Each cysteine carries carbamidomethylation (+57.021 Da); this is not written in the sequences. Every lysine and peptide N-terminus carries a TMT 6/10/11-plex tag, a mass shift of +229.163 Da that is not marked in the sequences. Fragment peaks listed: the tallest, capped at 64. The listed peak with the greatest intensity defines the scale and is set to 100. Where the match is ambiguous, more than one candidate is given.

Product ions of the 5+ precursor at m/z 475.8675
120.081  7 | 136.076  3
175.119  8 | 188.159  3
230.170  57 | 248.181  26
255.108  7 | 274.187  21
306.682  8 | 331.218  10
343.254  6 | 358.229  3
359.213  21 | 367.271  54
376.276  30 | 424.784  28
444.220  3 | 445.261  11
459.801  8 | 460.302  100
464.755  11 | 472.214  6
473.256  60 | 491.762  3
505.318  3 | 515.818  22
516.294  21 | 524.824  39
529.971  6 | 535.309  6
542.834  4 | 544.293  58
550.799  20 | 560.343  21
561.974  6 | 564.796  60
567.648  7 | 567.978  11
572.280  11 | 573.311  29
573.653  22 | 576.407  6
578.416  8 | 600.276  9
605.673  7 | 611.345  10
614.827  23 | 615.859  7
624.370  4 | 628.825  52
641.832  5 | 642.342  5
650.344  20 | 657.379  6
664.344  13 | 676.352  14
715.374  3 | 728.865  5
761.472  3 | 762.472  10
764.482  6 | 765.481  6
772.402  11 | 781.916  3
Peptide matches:
1. ENAIDRAEQAEADKK: about even, 50%
2. ENALDRAEQAEADKK: about even, 50%
Leucine and isoleucine cannot be told apart here.
Annotated peaks for the first candidate: 460.302 y4++, 564.796 b8++, 473.256 b2, 544.293 b3, 230.170 intact tag, 367.271 y2++, 628.825 b9++, 524.824 y5++, 376.276 y1, 424.784 y3++, 573.653 y11+++, 515.818 y5-H2O++, 359.213 b1, 516.294 a3, 560.343 y6++, 664.344 b10++, 772.402 b5, 445.261 a2, 464.755 b6++, 331.218 a1, 611.345 y12+++, 615.859 y7-NH3++, 535.309 y10+++, 472.214 int(DRAE), 657.379 b4, 728.865 b11++, 624.370 y7++, 491.762 b7-NH3++

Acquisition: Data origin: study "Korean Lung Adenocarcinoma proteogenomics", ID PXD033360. The sample comes from Homo sapiens. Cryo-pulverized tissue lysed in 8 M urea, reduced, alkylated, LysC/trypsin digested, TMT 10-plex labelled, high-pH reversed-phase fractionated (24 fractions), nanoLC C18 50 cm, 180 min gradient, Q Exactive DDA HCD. Sample conditions: material: lung tissue; clinical group: never-smoker lung adenocarcinoma without EGFR or ALK alteration; extract: tryptic peptides, high-pH reversed-phase fraction, global proteome; fraction: 19. Digestion was done with trypsin. Setup: Q Exactive, HCD.